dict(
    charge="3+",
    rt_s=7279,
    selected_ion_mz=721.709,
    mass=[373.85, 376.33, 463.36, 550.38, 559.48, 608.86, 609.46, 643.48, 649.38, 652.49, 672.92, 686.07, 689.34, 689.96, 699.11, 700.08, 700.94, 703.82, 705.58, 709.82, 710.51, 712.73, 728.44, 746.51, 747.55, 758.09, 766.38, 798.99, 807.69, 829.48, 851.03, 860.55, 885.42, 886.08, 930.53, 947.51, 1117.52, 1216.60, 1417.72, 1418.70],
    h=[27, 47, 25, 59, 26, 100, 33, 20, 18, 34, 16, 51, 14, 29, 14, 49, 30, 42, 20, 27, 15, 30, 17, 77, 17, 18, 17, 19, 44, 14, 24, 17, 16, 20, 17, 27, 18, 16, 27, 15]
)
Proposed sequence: [TMT6plex]-STFYTC[Carbamidomethyl]QVSNPVSSK[TMT6plex] (firm, 99%)
PTMs: a TMT 6/10/11-plex tag on the N-terminus, carbamidomethylation on C6 and a TMT 6/10/11-plex tag on K15
Calculated monoisotopic mass: 2162.1084 Da
Matched intensity: 64%
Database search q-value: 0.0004
Protein's organism: Mus musculus
Observed mass: 2162.105 Da
Annotated peaks: y5++ = 373.85, y1 = 376.33, y2 = 463.36, y3 = 550.38, b7++ = 559.48, b8++ = 608.86, b9-H2O++ = 643.48, y4 = 649.38, b9++ = 652.49, b4-H2O = 710.51, b4 = 728.44, y5 = 746.51, y5 iso1 = 747.55, b11++ = 758.09, b12++ = 807.69, b5 = 829.48, b13++ = 851.03, y6 = 860.55, b14-H2O++ = 885.42, y7-NH3 = 930.53, y7 = 947.51, b7 = 1117.52, b8 = 1216.60, b10 = 1417.72, b10 iso1 = 1418.70

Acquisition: Organism: Mus musculus. Protein digestion was performed with trypsin. Acquired on Orbitrap Fusion Lumos with CID. Fragment masses are of low resolution, good to about 0.5 m/z.